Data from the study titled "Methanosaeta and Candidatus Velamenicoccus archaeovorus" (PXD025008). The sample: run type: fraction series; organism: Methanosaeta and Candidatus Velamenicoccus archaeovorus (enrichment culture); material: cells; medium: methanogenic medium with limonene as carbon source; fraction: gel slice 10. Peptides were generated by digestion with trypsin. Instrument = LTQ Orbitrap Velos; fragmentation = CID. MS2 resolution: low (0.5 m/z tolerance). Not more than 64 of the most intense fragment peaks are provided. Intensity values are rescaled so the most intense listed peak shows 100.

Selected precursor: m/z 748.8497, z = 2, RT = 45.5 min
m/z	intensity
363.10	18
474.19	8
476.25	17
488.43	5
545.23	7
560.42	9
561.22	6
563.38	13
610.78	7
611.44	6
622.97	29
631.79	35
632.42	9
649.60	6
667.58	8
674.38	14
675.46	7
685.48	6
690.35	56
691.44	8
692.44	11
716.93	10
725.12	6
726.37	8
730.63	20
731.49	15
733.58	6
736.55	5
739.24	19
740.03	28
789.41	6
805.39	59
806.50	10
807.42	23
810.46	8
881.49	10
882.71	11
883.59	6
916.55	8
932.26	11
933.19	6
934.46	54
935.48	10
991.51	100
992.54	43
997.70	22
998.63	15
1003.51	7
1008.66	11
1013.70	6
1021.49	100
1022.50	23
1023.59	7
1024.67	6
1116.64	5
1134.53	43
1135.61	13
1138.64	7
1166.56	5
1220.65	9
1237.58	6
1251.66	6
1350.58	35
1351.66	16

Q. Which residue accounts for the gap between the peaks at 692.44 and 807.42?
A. The difference is 114.98, which corresponds to aspartate (D), residue mass 115.03.

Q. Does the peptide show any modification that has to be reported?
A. Yes. Mods: oxidation on M10.

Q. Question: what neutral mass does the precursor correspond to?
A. It comes to 1495.685 Da, via (m/z − 1.00728) × 2.

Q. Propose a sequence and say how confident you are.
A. SFQLSEDPDM(+15.99)ALK [99%]

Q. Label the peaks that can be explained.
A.
b3	363.10
b4	476.25
b5-H2O	545.23
b5	563.38
y11-H2O++	622.97
y11++	631.79
b6-H2O	674.38
y6	690.35
y6 M+1	691.44
b6	692.44
parent-H2O++	740.03
b7-H2O	789.41
y7	805.39
y7 M+1	806.50
b7	807.42
y8-H2O	916.55
y8	934.46
y8 M+1	935.48
y9-H2O	1003.51
y9	1021.49
y9 M+1	1022.50
y10-H2O	1116.64
y10	1134.53
y10 M+1	1135.61
b10	1166.56
b11	1237.58
b12	1350.58
b12 M+1	1351.66

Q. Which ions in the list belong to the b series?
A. b3, b4, b5, b6, b7, b10, b11 and b12.

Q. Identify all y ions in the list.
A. y6, y7, y8, y9, y10 and y11.

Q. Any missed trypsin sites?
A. No, none.

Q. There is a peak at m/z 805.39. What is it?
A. The ion y7 gives the peak at m/z 805.39; it corresponds to the last 7 residues (DPDMALK), charge 1+.